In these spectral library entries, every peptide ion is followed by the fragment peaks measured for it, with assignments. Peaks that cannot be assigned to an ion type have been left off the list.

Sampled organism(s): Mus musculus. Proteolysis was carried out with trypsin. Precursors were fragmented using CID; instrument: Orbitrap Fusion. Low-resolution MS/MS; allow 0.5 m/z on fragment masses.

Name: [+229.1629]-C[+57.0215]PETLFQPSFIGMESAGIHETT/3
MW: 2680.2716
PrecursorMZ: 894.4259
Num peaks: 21
487.37 40 y4+ or b2+
657.43 25 y6+
688.08 17 y13-H2O++
710.45 13 y7-H2O+
717.35 19 b4+
728.45 16 y7+
775.72 17 b11++
789.05 15 y15++
815.46 17 y8+
816.41 10 y8+ 13C
977.72 46 b15++ or b6+
1004.35 34 b16-H2O++
1013.32 14 b16++
1041.70 23 b17++
1098.52 100 y20++ or b18++
1105.66 70 b7+
1106.68 45 b7+ 13C
1132.65 28 y11+
1133.75 16 y11+ 13C
1166.79 39 b19++
1436.97 11 b10+
How sure: confident, 99%

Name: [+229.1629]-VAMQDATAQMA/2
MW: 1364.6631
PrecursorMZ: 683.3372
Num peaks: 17
221.16 8 y2+
301.28 7 a1+
331.28 12 y3-H2O+
349.28 30 y3+
400.37 12 b2+
403.26 8 y4-NH3+
420.34 16 y4+
521.36 19 y5+
659.53 21 b4+
674.35 69 parent-H2O++
845.57 43 b6+
946.57 51 b7+
966.56 9 y9+
1017.65 77 b8+
1018.56 4 b8+ 13C
1037.59 11 y10+
1145.74 100 b9+
How sure: confident, 99%